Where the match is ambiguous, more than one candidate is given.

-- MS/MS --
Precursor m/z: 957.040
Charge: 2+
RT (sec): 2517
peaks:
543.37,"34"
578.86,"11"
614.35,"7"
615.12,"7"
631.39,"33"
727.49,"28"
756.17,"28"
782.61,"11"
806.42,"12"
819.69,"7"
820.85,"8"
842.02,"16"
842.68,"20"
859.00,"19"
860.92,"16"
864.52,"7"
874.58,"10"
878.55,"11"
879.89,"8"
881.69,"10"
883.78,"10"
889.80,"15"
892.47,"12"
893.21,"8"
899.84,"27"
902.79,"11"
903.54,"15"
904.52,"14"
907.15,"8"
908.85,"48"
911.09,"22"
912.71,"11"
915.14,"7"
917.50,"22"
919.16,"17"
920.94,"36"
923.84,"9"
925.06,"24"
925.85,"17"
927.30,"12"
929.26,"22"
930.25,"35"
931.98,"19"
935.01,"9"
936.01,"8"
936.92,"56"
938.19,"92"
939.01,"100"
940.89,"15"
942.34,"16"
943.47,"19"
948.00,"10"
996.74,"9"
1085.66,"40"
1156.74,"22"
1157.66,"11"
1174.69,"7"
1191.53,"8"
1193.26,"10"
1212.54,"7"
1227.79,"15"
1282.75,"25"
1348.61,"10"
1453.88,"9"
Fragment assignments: 1085.66 (y6) | 631.39 (y4) | 756.17 (y11 2+) | 727.49 (y10 2+) | 1282.75 (b11) | 1156.74 (y7) | 842.02 (y13 2+) | 1227.79 (y8) | 892.47 (y14 2+) | 806.42 (y12 2+) | 578.86 (y7 2+) | 1157.66 (y7 isotope) | 948.00 (prec-H2O 2+) | 1453.88 (y10)
First choice: [Acetyl]-STATGPEAAPK[TMT6plex]PSAK[TMT6plex], high
Share of listed intensity explained: 22%; Bonds covered: 9 of 14; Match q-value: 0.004; Source protein: Epidermal growth factor receptor kinase substrate 8-like protein 1 (EPS8L1, Q8TE68); Location: 2-16; Species: Homo sapiens; Order taken from the database: P6-E7, P10-K11, P12-K15

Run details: The sample was sourced from Homo sapiens. Experimental condition: fraction: 18. Digestion was done with trypsin. MS instrument: Orbitrap Fusion Lumos | fragmentation: CID. Fragment tolerance: 0.5 m/z.